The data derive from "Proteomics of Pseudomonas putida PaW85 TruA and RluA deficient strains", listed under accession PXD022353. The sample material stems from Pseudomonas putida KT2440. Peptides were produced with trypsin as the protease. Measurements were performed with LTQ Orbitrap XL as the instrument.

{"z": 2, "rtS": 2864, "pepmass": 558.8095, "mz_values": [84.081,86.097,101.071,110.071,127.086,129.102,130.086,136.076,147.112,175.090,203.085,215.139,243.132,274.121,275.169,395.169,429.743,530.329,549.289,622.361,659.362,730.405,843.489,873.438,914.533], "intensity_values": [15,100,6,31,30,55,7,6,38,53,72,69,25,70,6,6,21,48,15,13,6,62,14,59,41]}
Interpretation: AMALAEPSKAK
Probability correct: 0.99
Chemical formula: C48H85N13O15S
Calculated monoisotopic mass: 1115.6009 Da
Precursor mass error: +3.2 ppm
Bond coverage: 6 of 10
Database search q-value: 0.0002
From protein: Universal stress protein (PP_2132, Q88L05)
Taxon: Pseudomonas putida
Order not shown by the fragments: A1-M2, P7-A10
Ion assignments: imm. K-NH3 84.08 | imm. L/I 86.10 | y1-H2O 129.10 | y1-NH3 130.09 | y1 147.11 | a2 175.09 | b2 203.09 | b3 274.12 | y5 530.33 | y6 659.36 | y7 730.41 | y8 843.49 | y9 914.53